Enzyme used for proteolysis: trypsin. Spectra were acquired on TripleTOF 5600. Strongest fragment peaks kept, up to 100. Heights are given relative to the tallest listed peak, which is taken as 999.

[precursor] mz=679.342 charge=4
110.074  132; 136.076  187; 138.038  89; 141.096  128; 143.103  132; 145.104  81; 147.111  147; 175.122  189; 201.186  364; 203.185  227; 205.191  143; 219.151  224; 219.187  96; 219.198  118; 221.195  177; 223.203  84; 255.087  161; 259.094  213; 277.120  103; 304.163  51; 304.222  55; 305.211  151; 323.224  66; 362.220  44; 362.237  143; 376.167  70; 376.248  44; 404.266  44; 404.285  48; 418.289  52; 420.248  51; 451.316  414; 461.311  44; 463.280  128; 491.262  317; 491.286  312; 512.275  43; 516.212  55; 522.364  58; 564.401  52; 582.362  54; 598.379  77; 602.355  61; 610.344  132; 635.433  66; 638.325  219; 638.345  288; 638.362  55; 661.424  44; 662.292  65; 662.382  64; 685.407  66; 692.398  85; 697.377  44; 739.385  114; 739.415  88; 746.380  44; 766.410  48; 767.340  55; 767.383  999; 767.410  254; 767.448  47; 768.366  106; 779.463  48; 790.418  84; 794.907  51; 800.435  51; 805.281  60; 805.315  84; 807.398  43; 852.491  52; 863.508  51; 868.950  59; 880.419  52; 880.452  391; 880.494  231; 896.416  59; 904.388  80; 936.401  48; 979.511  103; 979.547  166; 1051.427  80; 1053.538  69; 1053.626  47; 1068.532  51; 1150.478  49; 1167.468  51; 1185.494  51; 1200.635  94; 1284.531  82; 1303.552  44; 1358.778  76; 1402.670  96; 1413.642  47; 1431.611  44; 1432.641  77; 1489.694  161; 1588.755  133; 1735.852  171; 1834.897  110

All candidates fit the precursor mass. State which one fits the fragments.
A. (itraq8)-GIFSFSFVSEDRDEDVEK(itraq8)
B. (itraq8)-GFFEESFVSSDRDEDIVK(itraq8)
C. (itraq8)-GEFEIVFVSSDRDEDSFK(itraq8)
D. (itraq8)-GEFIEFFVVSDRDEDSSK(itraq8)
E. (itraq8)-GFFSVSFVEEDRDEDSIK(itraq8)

Option C. Matched b and y ions by option: 2 for A, 2 for B, 16 for C, 5 for D and 3 for E.

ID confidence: 99%
Fragment matches:
451.316  y1
598.379  y2
685.407  y3
800.435  y4
1200.635  y7
1402.670  y9
1489.694  y10
1588.755  y11
794.907  y11^2
1735.852  y12
1834.897  y13
362.237  b1
491.286  b2
638.345  b3
767.383  b4
979.547  b6
463.280  a2
610.344  a3
739.385  a4
305.211  tag ion